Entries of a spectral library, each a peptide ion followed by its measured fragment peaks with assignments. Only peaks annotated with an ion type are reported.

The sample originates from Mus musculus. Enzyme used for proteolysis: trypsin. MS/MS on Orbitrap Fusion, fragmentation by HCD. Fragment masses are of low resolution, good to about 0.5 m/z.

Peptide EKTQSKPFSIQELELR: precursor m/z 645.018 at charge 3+
175.09 = 22 "y1"
230.18 = 18 "a2"
240.14 = 70 "b2-18"
258.09 = 21 "b2"
288.23 = 37 "y2"
417.28 = 22 "y3"
530.39 = 36 "y4"
639.35 = 100 "p-18^3"
659.42 = 59 "y5"
770.50 = 31 "y6-17"
787.51 = 85 "y6"
788.53 = 46 "y6 M+1"
838.65 = 84 "y14^2"
900.55 = 26 "y7"
929.48 = 31 "b8-17"
987.59 = 31 "y8"
988.56 = 19 "y8 M+1"
1231.73 = 51 "y10"
1232.71 = 39 "y10 M+1"
Est. probability: 0.99

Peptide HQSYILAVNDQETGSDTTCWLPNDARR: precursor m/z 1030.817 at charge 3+
175.10 = 12 "y1"
248.12 = 9 "b2-18"
249.11 = 22 "b2-17"
266.13 = 63 "b2"
364.83 = 12 "y6^2"
402.26 = 16 "y3"
629.32 = 18 "b5"
667.02 = 31 "y11^2"
711.41 = 11 "y6-17"
742.44 = 13 "b6"
847.02 = 14 "y15^2"
912.48 = 9 "b8"
975.75 = 30 "y17^2"
1024.94 = 75 "p-18^3"
1090.23 = 25 "y19^2"
1139.86 = 28 "y20^2"
1174.87 = 29 "y21^2"
1231.91 = 77 "y22^2"
1288.36 = 26 "y23^2"
1369.88 = 29 "y24^2"
1413.44 = 100 "y25^2"
Est. probability: 0.99

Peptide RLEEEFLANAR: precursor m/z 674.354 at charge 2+
129.10 = 100 "a1"
175.14 = 78 "y1"
399.28 = 35 "b3"
431.24 = 24 "y4"
528.46 = 28 "b4"
657.26 = 40 "b5"
917.55 = 29 "b7"
1191.61 = 31 "y10"
Est. probability: 0.99